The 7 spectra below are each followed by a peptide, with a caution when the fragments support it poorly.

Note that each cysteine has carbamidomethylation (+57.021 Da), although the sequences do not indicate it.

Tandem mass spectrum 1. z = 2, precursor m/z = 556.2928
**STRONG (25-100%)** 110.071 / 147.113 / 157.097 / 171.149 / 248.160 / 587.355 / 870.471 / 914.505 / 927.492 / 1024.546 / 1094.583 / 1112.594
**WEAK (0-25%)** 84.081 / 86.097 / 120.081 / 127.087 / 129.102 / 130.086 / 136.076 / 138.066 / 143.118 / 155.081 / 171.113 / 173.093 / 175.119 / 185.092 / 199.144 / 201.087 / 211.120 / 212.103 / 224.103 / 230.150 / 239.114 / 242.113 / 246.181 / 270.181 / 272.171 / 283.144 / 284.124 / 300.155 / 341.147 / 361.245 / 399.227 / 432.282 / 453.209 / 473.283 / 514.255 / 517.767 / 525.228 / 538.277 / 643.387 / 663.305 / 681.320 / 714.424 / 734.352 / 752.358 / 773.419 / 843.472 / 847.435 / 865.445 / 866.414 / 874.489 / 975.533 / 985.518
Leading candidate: SPGPGEPPFVK
P(correct): 99%
Precursor error: +0.1 ppm; Share of listed intensity explained: 31%; Bonds covered: 7 of 10
Identified fragments: {"y1": 147.113, "y2": 246.181, "y5": 587.355, "y7": 773.419, "y8": 870.471, "y9": 927.492, "y10": 1024.546, "b2": 185.092, "b3": 242.113, "b6": 525.228, "y1-H2O": 129.102, "y1-NH3": 130.086, "b3-H2O": 224.103, "a2": 157.097, "int GPG": 212.103, "int PGE": 284.124, "int GPGE": 341.147, "immonium K-NH3": 84.081, "immonium F": 120.081}

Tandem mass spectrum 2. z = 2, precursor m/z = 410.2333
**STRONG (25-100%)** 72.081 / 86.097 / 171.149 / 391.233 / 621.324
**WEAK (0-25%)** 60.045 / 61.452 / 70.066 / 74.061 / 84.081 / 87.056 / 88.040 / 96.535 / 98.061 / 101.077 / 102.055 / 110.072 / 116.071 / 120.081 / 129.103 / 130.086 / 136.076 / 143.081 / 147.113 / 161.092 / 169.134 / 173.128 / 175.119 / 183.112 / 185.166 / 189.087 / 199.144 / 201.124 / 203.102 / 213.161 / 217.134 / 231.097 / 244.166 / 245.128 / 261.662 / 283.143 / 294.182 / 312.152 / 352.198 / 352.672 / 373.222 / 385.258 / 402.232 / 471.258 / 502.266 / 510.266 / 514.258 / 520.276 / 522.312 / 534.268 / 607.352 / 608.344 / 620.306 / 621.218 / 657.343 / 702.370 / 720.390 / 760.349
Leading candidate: VVTEPFK
P(correct): 99%
Precursor error: -2.1 ppm; Share of listed intensity explained: 72%; Bonds covered: 6 of 6
Identified fragments: {"y1": 147.113, "y2": 294.182, "y3": 391.233, "y4": 520.276, "y5": 621.324, "y6": 720.390, "b2": 199.144, "y1-H2O": 129.103, "y1-NH3": 130.086, "y3-H2O": 373.222, "y4-H2O": 502.266, "a2": 171.149, "int VT-CO": 173.128, "int VT-H2O": 183.112, "int VT": 201.124, "int TE-CO": 203.102, "int PF-CO": 217.134, "int TE": 231.097, "int PF": 245.128, "immonium P": 70.066, "immonium V": 72.081, "immonium T": 74.061, "immonium K-NH3": 84.081, "immonium E": 102.055, "immonium F": 120.081}

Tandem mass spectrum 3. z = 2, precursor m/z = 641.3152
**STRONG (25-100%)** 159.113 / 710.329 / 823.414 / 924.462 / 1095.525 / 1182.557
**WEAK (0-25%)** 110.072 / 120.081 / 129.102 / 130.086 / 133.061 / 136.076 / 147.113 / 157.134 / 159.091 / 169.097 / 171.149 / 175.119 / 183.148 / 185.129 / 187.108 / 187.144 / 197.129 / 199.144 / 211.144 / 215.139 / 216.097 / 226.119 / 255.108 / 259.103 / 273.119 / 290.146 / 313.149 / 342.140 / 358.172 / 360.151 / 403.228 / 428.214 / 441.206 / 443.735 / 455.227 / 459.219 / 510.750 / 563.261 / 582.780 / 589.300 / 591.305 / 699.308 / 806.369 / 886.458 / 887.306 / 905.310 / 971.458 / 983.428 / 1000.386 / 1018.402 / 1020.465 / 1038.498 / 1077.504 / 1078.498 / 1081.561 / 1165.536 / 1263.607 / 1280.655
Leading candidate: VSGNTIFCLDR
P(correct): 99%
Precursor error: -1.9 ppm; Share of listed intensity explained: 70%; Bonds covered: 10 of 10
Identified fragments: {"y1": 175.119, "y2": 290.146, "y3": 403.228, "y4": 563.261, "y5": 710.329, "y6": 823.414, "y7": 924.462, "y8": 1038.498, "y9": 1095.525, "y10": 1182.557, "b2": 187.108, "b4": 358.172, "b5": 459.219, "y2-NH3": 273.119, "y8-H2O 2+": 510.750, "y9-NH3": 1078.498, "y10-NH3": 1165.536, "y10-H2O 2+": 582.780, "b2-H2O": 169.097, "b3-H2O": 226.119, "b5-H2O": 441.206, "a2": 159.113, "int TI-CO": 187.144, "int TI-H2O": 197.129, "int TI": 215.139, "int NT": 216.097, "int SGN": 259.103, "int SGNT": 360.151, "immonium F": 120.081}

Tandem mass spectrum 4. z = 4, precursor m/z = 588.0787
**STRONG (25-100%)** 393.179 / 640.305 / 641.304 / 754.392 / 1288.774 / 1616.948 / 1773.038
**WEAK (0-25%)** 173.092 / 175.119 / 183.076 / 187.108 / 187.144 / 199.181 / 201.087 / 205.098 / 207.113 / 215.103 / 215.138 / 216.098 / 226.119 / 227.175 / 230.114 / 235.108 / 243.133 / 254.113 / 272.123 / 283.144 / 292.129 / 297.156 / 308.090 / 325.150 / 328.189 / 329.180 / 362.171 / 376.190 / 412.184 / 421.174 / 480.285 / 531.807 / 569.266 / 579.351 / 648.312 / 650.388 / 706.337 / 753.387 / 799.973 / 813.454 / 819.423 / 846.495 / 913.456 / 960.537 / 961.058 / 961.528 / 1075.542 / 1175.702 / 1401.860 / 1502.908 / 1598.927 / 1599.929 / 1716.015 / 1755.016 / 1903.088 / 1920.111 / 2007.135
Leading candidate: EAAASFGVNTILLEKYITRPR
P(correct): 99%
Precursor error: +0.2 ppm; Share of listed intensity explained: 61%; Bonds covered: 14 of 20
Identified fragments: {"y1": 175.119, "y8 2+": 531.807, "y9": 1175.702, "y10": 1288.774, "y11": 1401.860, "y12": 1502.908, "y13": 1616.948, "y14": 1716.015, "y15": 1773.038, "y16": 1920.111, "y17": 2007.135, "b2": 201.087, "b3": 272.123, "b18 2+": 961.528, "y13-H2O": 1598.927, "y13-NH3": 1599.929, "y13-H2O 2+": 799.973, "y15-H2O": 1755.016, "y16-NH3": 1903.088, "b2-H2O": 183.076, "b3-H2O": 254.113, "b4-H2O": 325.150, "b5-H2O": 412.184, "a2": 173.092, "int TI-CO": 187.144, "int IL-CO": 199.181, "int FG": 205.098, "int SF-CO": 207.113, "int TI": 215.138, "int NT": 216.098, "int IL": 227.175, "int AAS": 230.114, "int SF": 235.108, "int LE": 243.133, "int SFG": 292.129, "int NTI": 329.180}

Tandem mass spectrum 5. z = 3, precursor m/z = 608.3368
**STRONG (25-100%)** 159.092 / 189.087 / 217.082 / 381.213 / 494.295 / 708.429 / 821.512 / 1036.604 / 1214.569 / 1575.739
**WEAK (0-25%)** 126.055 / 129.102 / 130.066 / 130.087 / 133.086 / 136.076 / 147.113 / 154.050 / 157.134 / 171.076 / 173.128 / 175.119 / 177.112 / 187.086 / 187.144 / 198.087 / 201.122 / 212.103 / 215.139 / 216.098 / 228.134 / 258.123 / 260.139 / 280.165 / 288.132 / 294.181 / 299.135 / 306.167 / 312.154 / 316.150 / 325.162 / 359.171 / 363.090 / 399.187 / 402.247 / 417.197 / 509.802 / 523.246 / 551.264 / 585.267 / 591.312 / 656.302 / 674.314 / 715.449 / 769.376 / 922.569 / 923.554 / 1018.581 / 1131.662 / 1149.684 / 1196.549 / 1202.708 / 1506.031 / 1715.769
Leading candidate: SEVTWALNTLTLLSFK
P(correct): 99%
Precursor error: +0.5 ppm; Share of listed intensity explained: 66%; Bonds covered: 12 of 15
Identified fragments: {"y1": 147.113, "y2": 294.181, "y3": 381.213, "y4": 494.295, "y6": 708.429, "y7": 821.512, "y8": 922.569, "y9": 1036.604, "y10": 1149.684, "b2": 217.082, "b3": 316.150, "b4": 417.197, "b6": 674.314, "y1-H2O": 129.102, "y1-NH3": 130.087, "y9-H2O 2+": 509.802, "y11-H2O": 1202.708, "b4-H2O": 399.187, "b5-H2O": 585.267, "b6-H2O": 656.302, "a2": 189.087, "int VT-CO": 173.128, "int TL-CO": 187.144, "int NT-H2O": 198.087, "int VT": 201.122, "int TL": 215.139, "int NT": 216.098, "int LN": 228.134, "int WA": 258.123, "int TW-CO": 260.139, "int TW": 288.132, "int TWA": 359.171, "immonium W": 159.092}

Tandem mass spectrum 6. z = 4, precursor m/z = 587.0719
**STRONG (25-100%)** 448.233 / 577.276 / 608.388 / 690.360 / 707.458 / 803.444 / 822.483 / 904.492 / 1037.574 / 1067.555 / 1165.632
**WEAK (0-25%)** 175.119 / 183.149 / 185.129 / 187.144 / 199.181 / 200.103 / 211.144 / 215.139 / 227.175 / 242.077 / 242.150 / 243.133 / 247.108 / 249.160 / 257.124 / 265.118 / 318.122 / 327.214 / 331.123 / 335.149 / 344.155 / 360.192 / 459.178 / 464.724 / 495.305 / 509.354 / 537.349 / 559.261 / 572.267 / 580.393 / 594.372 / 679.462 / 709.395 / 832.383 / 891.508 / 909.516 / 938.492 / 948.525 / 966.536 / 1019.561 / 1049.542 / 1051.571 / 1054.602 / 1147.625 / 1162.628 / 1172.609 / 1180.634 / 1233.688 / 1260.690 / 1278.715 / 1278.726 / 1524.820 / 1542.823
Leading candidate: IGRPIAVDSGAQLYTILELCR
P(correct): 99%
Precursor error: +0.5 ppm; Share of listed intensity explained: 90%; Bonds covered: 17 of 20
Identified fragments: {"y1": 175.119, "y2": 335.149, "y3": 448.233, "y4": 577.276, "y5": 690.360, "y6": 803.444, "y7": 904.492, "y8": 1067.555, "y9": 1180.634, "b3": 327.214, "b5": 537.349, "b6": 608.388, "b7": 707.458, "b8": 822.483, "b9": 909.516, "b10": 966.536, "b11": 1037.574, "b12": 1165.632, "b13": 1278.715, "b15": 1542.823, "y2-NH3": 318.122, "y4-H2O": 559.261, "y8-H2O": 1049.542, "y9-H2O": 1162.628, "b9-H2O": 891.508, "b10-H2O": 948.525, "b11-H2O": 1019.561, "b12-H2O": 1147.625, "b15-H2O": 1524.820, "a5": 509.354, "a6": 580.393, "a7": 679.462, "int PI-CO": 183.149, "int IA": 185.129, "int TI-CO": 187.144, "int IL-CO": 199.181, "int AQ": 200.103, "int PI": 211.144, "int TI": 215.139, "int IL": 227.175, "int QL": 242.150, "int LE": 243.133, "int YT-H2O": 247.108, "int GAQ": 257.124, "int YT": 265.118, "int DSGA": 331.123, "int SGAQ": 344.155}

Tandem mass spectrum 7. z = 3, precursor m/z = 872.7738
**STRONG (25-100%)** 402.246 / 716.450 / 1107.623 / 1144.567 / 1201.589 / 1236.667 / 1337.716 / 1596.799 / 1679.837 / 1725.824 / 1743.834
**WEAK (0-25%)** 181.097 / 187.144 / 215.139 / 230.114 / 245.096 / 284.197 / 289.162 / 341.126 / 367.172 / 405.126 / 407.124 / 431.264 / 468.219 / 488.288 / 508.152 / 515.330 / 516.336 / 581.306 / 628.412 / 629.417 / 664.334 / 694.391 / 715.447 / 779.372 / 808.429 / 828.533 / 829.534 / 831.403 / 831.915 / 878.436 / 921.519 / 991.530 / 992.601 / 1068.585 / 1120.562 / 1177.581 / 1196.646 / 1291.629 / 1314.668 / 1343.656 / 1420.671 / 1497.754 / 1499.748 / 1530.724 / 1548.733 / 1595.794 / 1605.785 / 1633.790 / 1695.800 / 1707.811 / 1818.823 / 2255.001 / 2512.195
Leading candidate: no peptide assigned

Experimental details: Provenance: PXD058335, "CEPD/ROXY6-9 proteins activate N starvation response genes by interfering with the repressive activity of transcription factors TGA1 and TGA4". Organism of origin: Arabidopsis thaliana. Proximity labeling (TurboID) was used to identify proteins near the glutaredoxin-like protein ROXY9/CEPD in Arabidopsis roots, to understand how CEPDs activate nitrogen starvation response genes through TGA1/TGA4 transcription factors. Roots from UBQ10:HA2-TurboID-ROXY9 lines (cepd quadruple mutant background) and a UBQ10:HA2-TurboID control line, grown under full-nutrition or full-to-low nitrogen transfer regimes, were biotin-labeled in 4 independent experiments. Proteins were subjected to digestion with trypsin. Instrument used: Q Exactive HF. Fragments with a clear isotope pattern were recalculated as singly charged ions.